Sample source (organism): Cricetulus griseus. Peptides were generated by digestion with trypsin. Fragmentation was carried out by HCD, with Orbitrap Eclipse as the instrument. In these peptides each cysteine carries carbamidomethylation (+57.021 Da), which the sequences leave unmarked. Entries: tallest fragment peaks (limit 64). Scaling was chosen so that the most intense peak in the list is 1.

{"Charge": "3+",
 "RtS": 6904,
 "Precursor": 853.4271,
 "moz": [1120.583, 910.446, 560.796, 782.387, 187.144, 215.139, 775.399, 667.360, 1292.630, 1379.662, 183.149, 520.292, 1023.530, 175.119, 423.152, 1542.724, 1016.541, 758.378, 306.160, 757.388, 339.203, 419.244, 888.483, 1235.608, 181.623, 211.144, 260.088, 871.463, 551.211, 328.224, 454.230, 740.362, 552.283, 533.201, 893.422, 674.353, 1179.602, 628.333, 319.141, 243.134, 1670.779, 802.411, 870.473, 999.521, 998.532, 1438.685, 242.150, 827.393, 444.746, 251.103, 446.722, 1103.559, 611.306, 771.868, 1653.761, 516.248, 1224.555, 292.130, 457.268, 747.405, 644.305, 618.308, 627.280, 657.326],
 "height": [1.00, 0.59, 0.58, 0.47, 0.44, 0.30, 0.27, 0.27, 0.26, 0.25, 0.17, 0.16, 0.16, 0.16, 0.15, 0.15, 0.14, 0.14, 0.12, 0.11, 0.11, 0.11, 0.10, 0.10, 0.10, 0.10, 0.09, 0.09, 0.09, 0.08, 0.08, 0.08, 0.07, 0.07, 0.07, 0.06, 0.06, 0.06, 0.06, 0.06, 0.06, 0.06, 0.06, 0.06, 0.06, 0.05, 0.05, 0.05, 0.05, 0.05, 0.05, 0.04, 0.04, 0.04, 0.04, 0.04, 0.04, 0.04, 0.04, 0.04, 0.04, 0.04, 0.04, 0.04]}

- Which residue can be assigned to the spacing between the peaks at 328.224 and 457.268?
  The spacing comes out at 129.044. That corresponds to glutamate (E), residue mass 129.043.

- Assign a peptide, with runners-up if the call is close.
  {"TILEGNFIQYSGDPLQDFTLMR": "secure, 99%"}

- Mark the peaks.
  {"175.119": "y1", "183.149": "int PL-CO", "187.144": "a2", "211.144": "int PL", "215.139": "b2", "242.150": "int IQ", "243.134": "int LE", "251.103": "int YS", "260.088": "int SGD", "292.130": "int QY", "306.160": "y2", "319.141": "int GNF", "328.224": "b3", "339.203": "int PLQ", "419.244": "y3", "423.152": "int YSGD", "446.722": "y7-H2O++", "454.230": "int DPLQ", "457.268": "b4", "520.292": "y4", "552.283": "y9-NH3++", "560.796": "y9++", "611.306": "b6-NH3", "618.308": "y10++", "628.333": "b6", "667.360": "y5", "747.405": "a7", "757.388": "b7-H2O", "758.378": "b7-NH3", "771.868": "y13++", "775.399": "b7", "782.387": "y6", "870.473": "b8-H2O", "871.463": "b8-NH3", "888.483": "b8", "893.422": "y7-NH3", "910.446": "y7", "998.532": "b9-H2O", "999.521": "b9-NH3", "1016.541": "b9", "1023.530": "y8", "1103.559": "y9-NH3", "1120.583": "y9", "1179.602": "b10", "1235.608": "y10", "1292.630": "y11", "1379.662": "y12", "1438.685": "b13", "1542.724": "y13", "1653.761": "y14-NH3", "1670.779": "y14"}

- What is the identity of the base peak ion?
  You are looking at y9 at m/z 1120.583, which corresponds to the last 9 residues (PLQDFTLMR), charge 1+.